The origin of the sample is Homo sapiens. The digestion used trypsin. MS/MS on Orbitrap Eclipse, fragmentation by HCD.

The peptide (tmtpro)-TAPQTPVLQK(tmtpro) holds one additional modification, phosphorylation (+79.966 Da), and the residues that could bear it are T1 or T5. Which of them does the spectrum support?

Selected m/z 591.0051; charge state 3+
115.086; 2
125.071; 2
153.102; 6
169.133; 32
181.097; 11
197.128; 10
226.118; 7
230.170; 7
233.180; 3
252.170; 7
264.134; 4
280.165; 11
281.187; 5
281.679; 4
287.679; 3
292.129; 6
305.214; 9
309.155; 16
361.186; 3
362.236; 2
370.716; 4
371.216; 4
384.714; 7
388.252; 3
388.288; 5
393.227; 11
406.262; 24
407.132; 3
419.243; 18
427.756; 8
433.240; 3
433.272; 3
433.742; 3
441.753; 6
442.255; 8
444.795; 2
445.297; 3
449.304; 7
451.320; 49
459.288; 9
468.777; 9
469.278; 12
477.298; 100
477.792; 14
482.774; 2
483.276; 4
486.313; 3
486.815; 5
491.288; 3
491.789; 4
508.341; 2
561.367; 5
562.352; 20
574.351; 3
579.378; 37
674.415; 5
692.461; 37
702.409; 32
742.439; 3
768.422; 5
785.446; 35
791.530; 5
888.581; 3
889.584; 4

T5 is the site: (tmtpro)-TAPQT(ph)PVLQK(tmtpro). For b1 at 406.262, b2 at 477.298 and b4 at 702.409, T5 gives a match and placement on T1 gives none.

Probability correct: 99%
Annotation:
451.320	y1
579.378	y2
692.461	y3
791.530	y4
888.581	y5
444.795	y5²⁺
406.262	b1
477.298	b2
574.351	b3
702.409	b4
561.367	y2-H2O
562.352	y2-NH3
281.679	y2-NH3²⁺
486.313	y6-H3PO4²⁺
459.288	b2-H2O
785.446	b5-H3PO4
449.304	a2
674.415	a4
169.133	int(PV-CO)
197.128	int(PV)
226.118	int(PQ)
407.132	int(PQT(ph))
305.214	whole tag
889.584	y5 isotope